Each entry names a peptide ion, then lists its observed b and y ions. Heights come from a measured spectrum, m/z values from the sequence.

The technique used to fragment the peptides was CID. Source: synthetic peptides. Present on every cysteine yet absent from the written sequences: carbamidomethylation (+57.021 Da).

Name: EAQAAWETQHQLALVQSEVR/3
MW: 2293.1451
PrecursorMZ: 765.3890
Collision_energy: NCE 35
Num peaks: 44
274.187 13 y2
329.146 4 b3
359.198 2 y6 2+
400.183 4 b4
403.230 13 y3
415.740 3 y7 2+
451.259 4 y8 2+
471.220 10 b5
490.262 38 y4
507.801 2 y9 2+
571.830 2 y10 2+
576.757 6 b10 2+
618.321 96 y5
640.786 31 b11 2+
657.299 9 b6
697.328 64 b12 2+
704.389 8 y12 2+
717.389 89 y6
732.847 100 b13 2+
754.913 32 y13 2+
786.342 5 b7
789.389 75 b14 2+
819.434 43 y14 2+
830.473 87 y7
838.923 70 b15 2+
887.389 4 b8
901.510 76 y8
902.952 44 b16 2+
912.474 99 y15 2+
946.469 17 b17 2+
947.992 39 y16 2+
983.511 48 y17 2+
1010.990 7 b18 2+
1014.594 6 y9
1015.448 5 b9
1047.540 10 y18 2+
1060.524 16 b19 2+
1142.653 4 y10
1152.507 2 b10
1280.565 2 b11
1393.650 2 b12
1464.687 3 b13
1577.771 3 b14
1676.839 2 b15

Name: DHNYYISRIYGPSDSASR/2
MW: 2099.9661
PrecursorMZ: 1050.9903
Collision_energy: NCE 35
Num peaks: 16
420.220 14 y4
693.263 1 b5
719.332 1 y7
776.353 3 y8
806.347 1 b6
867.926 2 y15 2+
893.379 2 b7
924.947 2 y16 2+
939.417 4 y9
963.935 2 b17 2+
993.477 100 y17 2+
1162.564 2 b9
1325.627 3 b10
1382.649 1 b11
1566.734 7 b13
1681.760 13 b14

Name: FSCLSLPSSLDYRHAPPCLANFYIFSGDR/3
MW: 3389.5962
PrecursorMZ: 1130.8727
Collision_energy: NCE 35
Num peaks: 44
395.138 2 b3
508.222 2 b4
559.767 2 y9 2+
581.268 2 y5
595.254 2 b5
694.352 2 y6
708.339 3 b6
763.869 1 b13 2+
780.369 5 y13 2+
828.896 48 y14 2+
832.398 2 b14 2+
857.415 3 y7
864.414 4 y15 2+
867.917 16 b15 2+
916.443 4 b16 2+
932.944 4 y16 2+
979.455 2 b9
1004.484 3 y8
1010.994 4 y17 2+
1044.985 3 b18 2+
1092.539 30 b10
1101.527 9 b19 2+
1118.526 4 y9
1150.039 4 y19 2+
1189.564 3 y10
1206.581 5 y20 2+
1207.566 4 b11
1250.097 2 y21 2+
1293.613 5 y22 2+
1302.648 2 y11
1342.140 100 y23 2+
1349.133 3 b23 2+
1398.682 15 y24 2+
1405.675 3 b24 2+
1442.198 18 y25 2+
1462.678 2 y12
1498.740 5 y26 2+
1526.731 2 b13
1559.731 3 y13
1578.755 2 y27 2+
1656.784 9 y14
1663.790 1 b14
1727.821 1 y15
1734.827 10 b15

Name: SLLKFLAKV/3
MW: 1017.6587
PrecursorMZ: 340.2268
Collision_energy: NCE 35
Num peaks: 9
201.123 16 b2
289.189 1 y5 2+
317.218 5 y3
351.731 1 b6 2+
353.237 2 y6 2+
409.779 100 y7 2+
430.302 1 y4
466.321 2 y8 2+
577.371 2 y5

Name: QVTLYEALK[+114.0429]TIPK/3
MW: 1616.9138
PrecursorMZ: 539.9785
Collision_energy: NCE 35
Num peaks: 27
228.134 4 b2
229.652 1 y4 2+
244.166 85 y2
329.182 2 b3
350.721 27 y5 2+
357.250 24 y3
407.263 39 y6 2+
442.266 2 b4
442.782 47 y7 2+
458.297 56 y4
507.303 33 y8 2+
580.819 2 b9 2+
588.835 100 y9 2+
605.329 5 b5
631.343 2 b10 2+
645.377 24 y10 2+
687.885 17 b11 2+
695.901 81 y11 2+
700.435 40 y5
734.372 7 b6
736.411 3 b12 2+
745.435 5 y12 2+
805.409 8 b7
813.519 14 y6
884.556 10 y7
918.493 6 b8
1013.599 3 y8

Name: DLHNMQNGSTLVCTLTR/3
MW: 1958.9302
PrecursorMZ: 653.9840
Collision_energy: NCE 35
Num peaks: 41
229.118 1 b2
276.167 42 y2
325.668 7 y5 2+
366.177 5 b3
370.163 3 b6 2+
375.202 14 y6 2+
389.251 14 y3
427.185 3 b7 2+
431.744 10 y7 2+
455.695 7 b8 2+
480.220 5 b4
482.268 19 y8 2+
490.298 30 y4
499.211 12 b9 2+
525.784 8 y9 2+
549.735 42 b10 2+
554.295 10 y10 2+
606.277 64 b11 2+
611.261 8 b5
650.329 14 y5
675.346 1 y12 2+
735.827 12 b13 2+
739.319 10 b6
740.866 5 y13 2+
749.397 100 y6
786.351 11 b14 2+
797.887 3 y14 2+
842.893 100 b15 2+
853.362 7 b7
862.482 23 y7
866.417 10 y15 2+
893.417 29 b16 2+
910.384 7 b8
922.959 3 y16 2+
963.529 14 y8
997.416 8 b9
1050.561 4 y9
1098.463 7 b10
1107.583 1 y10
1211.547 7 b11
1310.616 1 b12

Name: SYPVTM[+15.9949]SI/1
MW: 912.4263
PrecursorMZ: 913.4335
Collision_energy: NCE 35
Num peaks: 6
366.169 1 y3
467.217 8 y4
548.271 2 b5
663.338 100 y6
695.307 6 b6
782.339 6 b7

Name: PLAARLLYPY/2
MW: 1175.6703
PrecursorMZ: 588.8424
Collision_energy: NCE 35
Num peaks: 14
211.144 2 b2
279.134 57 y2
282.181 1 b3
442.197 41 y3
449.779 6 b8 2+
498.305 15 b9 2+
509.319 2 b5
622.404 2 b6
735.488 67 b7
824.466 2 y6
895.504 3 y7
898.551 100 b8
966.541 15 y8
1079.625 1 y9

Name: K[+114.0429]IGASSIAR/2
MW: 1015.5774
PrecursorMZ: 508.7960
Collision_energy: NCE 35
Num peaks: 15
175.119 1 y1
246.156 2 y2
329.680 2 b6 2+
356.229 26 b2
359.240 1 y3
413.251 3 b3
446.272 3 y4
484.288 6 b4
533.304 10 y5
571.320 1 b5
604.341 6 y6
661.363 100 y7
771.436 2 b7
774.447 4 y8
842.473 2 b8

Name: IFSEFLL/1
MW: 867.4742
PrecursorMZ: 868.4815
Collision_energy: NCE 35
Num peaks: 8
261.160 2 b2
392.254 2 y3
477.234 16 b4
521.297 5 y4
608.329 7 y5
624.303 42 b5
737.387 100 b6
755.397 2 y6

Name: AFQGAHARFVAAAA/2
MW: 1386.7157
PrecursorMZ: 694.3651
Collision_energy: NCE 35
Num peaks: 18
493.751 5 b9 2+
543.286 11 b10 2+
549.303 1 y6
578.804 37 b11 2+
585.312 5 y12 2+
612.289 3 b6
614.323 77 b12 2+
649.841 100 b13 2+
658.847 6 y13 2+
683.326 1 b7
705.404 2 y7
776.441 4 y8
839.427 2 b8
913.500 6 y9
986.495 1 b9
1041.559 3 y11
1085.564 5 b10
1156.601 2 b11

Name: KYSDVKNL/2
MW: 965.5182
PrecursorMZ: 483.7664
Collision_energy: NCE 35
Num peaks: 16
246.145 34 y2
247.616 15 b4 2+
292.166 14 b2
294.671 3 y5 2+
361.198 5 b6 2+
374.240 19 y3
379.198 3 b3
418.219 46 b7 2+
419.719 7 y7 2+
473.308 51 y4
494.225 49 b4
588.335 5 y5
593.293 42 b5
675.367 49 y6
721.388 100 b6
838.430 75 y7